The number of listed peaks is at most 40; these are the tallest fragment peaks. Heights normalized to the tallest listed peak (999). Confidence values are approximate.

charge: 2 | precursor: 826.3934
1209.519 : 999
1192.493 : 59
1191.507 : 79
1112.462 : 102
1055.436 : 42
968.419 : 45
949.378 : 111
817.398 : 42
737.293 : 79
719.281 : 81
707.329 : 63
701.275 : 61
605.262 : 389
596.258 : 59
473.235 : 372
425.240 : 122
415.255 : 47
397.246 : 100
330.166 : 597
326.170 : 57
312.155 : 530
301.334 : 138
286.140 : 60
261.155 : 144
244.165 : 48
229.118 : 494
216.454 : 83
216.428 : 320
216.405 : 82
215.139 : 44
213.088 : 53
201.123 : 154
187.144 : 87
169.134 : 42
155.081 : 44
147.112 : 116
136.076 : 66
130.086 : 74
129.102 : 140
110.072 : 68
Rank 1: VETLPGSCGTSFPDNK
Probability: 0.90
Elemental formula: C70H110N18O26S; Calculated monoisotopic mass: 1650.7559 Da; Precursor error: +9.9 ppm; Explained intensity: 76%; Backbone bonds with an ion: 10 of 15; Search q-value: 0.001; From protein: F-box only protein 6 (Fbxo6, Q9QZN4); Observed mass: 1650.772 Da
Annotated peaks: y(12) (1209.519); b(3) (330.166); b(3)-H2O (312.155); b(2) (229.118); y(12) 2+ (605.262); y(4) (473.235); a(2) (201.123); y(2) (261.155); y(1)-H2O (129.102); b(4)-H2O (425.240); y(1) (147.112); y(11) (1112.462); int(TL-CO) (187.144); y(12)-H2O (1191.507); y(1)-NH3 (130.086); y(6) (707.329); y(12)-H2O 2+ (596.258); y(12)-NH3 (1192.493); int(PD) (213.088); y(9) (968.419); int(PG) (155.081); int(TL) (215.139); y(10) (1055.436)

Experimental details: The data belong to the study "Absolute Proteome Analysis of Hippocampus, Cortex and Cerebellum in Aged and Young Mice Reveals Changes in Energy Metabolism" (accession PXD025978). The analysed material came from Mus musculus. Recorded for this sample: strain: C57BL/10J; extract: SDS lysate, MED FASP LysC and trypsin digest. The digesting enzyme was trypsin. The instrument in this experiment was Q Exactive HF; ions were fragmented by HCD.